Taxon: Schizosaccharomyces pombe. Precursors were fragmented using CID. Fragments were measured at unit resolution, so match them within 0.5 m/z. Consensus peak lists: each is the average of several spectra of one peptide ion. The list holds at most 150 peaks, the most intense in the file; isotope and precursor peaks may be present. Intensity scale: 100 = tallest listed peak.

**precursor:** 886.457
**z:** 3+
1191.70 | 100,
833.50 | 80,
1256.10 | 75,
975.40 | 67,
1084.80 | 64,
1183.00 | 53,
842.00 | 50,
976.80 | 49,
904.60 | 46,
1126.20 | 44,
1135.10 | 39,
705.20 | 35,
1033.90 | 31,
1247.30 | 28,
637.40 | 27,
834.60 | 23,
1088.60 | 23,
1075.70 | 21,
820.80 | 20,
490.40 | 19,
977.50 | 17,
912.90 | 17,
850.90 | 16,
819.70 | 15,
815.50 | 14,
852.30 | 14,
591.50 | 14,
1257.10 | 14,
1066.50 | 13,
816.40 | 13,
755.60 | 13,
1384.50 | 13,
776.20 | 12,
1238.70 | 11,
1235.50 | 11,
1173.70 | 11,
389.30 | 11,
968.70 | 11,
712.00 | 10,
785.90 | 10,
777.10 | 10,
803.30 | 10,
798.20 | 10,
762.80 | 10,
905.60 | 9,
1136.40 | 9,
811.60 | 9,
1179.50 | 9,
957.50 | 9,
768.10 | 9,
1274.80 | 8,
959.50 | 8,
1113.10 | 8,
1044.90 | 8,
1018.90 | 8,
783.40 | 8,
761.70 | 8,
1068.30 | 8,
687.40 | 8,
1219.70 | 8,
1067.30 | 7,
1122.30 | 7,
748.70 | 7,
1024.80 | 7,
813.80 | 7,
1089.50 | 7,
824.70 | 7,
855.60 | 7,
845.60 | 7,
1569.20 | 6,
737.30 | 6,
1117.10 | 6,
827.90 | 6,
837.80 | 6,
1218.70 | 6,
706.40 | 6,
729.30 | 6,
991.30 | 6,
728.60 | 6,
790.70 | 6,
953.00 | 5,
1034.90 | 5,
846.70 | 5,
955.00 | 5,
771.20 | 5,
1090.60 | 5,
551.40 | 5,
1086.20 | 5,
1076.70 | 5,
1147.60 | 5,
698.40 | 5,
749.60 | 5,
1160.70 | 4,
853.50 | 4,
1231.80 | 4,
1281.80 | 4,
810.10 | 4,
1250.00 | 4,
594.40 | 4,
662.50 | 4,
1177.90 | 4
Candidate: LSHNVWDTLLNEFLAAQNTTIEK
Probability correct: 0.99
Molecular formula: C119H185N31O38
Monoisotopic mass: 2656.3497 Da
Backbone bonds with an ion: 17 of 22
Protein: Protein sey1 (sey1, Q9UTE0)
Position in protein: 476-498
Taxon: Schizosaccharomyces pombe
Peak identities: 389.30 = y3 | 490.40 = y4 | 591.50 = y5 | 705.20 = y6 | 833.50 = y7 | 904.60 = y8 | 975.40 = y9 | 1088.60 = y10 | 1235.50 = y11 | 1160.70 = y20^2 | 551.40 = b5 | 737.30 = b6 | 852.30 = b7 | 1066.50 = b9 | 1179.50 = b10 | 712.00 = b12^2 | 842.00 = b14^2 | 912.90 = b16^2 | 976.80 = b17^2 | 1033.90 = b18^2 | 1084.80 = b19^2 | 1135.10 = b20^2 | 1191.70 = b21^2 | 1256.10 = b22^2 | 687.40 = y6-H2O | 815.50 = y7-H2O | 957.50 = y9-H2O | 1075.70 = b19-H2O^2 | 1126.20 = b20-H2O^2 | 1247.30 = b22-H2O^2 | 834.60 = y7 13C | 905.60 = y8 13C | 1067.30 = b9 13C | 1089.50 = y10 13C